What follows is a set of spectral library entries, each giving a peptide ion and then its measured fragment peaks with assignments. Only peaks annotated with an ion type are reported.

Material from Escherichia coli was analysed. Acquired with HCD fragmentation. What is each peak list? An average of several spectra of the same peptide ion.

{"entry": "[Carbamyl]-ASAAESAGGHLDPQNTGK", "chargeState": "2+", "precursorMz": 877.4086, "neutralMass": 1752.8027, "mass_to_charge": [115.050, 129.102, 130.086, 143.080, 147.113, 159.076, 184.072, 186.124, 201.087, 204.134, 212.103, 226.117, 230.113, 255.109, 272.122, 273.119, 305.183, 340.162, 341.145, 344.156, 359.158, 366.178, 401.214, 402.196, 419.225, 423.200, 441.210, 473.198, 505.254, 542.218, 547.284, 562.278, 597.798, 613.257, 626.327, 627.312, 641.313, 644.336, 696.824, 705.836, 706.339, 741.351, 759.362, 767.331, 776.871, 820.382, 854.384, 868.402, 868.902, 872.446, 882.369, 995.454, 1009.506, 1066.525, 1110.482, 1123.548, 1194.587, 1264.600, 1281.614, 1410.667], "ab": [36, 80, 34, 27, 67, 38, 156, 30, 58, 146, 41, 26, 46, 329, 28, 457, 134, 41, 31, 381, 60, 37, 25, 23, 136, 43, 40, 113, 36, 55, 25, 36, 33, 43, 74, 98, 98, 1000, 32, 28, 30, 74, 138, 45, 24, 67, 24, 25, 47, 75, 67, 41, 64, 70, 184, 185, 97, 31, 119, 55], "label": ["b1", "y1-18", "y1-17", "int. AA", "y1", "int. SA", "b2-18", "y2-18", "int. AE", "y2", "int. SAA-18", "int. PQ", "int. SAA", "b3-18", "int. AAE", "b3", "y3", "int. PQN", "int. DPQ", "b4", "int. SAAE", "int. HLD", "y4-18", "y4-17", "y4", "int. GHLD", "int. PQNT", "b5", "y9^2", "b6-18", "y5", "y11^2", "y12^2", "b7-18", "y6-18", "y6-17", "y13^2", "y6", "y14-18^2", "y14^2", "y14^2 M+1", "y15^2", "y7", "b16-17^2", "y16^2", "y17^2", "a10", "prec-18^2", "prec-17^2", "y8", "b10", "b11", "y9", "y10", "b12", "y11", "y12", "y13-17", "y13", "y14"]}
Estimated probability: 99%

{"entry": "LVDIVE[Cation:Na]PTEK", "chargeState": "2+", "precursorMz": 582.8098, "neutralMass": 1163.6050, "mass_to_charge": [102.055, 129.102, 130.087, 147.113, 185.165, 187.108, 201.124, 213.160, 215.103, 229.118, 258.145, 276.156, 474.256, 479.211, 526.266, 625.282, 691.360, 706.339, 724.348, 837.433, 934.448, 952.460, 990.512, 1018.509, 1033.519, 1051.529], "ab": [63, 215, 173, 212, 1000, 24, 99, 218, 34, 42, 71, 32, 43, 39, 45, 72, 80, 24, 217, 269, 91, 927, 91, 38, 32, 267], "label": ["Imm-E", "y1-18", "y1-17", "y1", "a2", "int. VD-28", "int. DI-28", "b2", "int. VD", "int. DI", "y2-18", "y2", "y4", "int. DIVE[Cation:Na]", "y9^2", "y5", "b6", "y6-18", "y6", "y7", "y8-18", "y8", "a9", "b9", "y9-18", "y9"]}
Estimated probability: 99%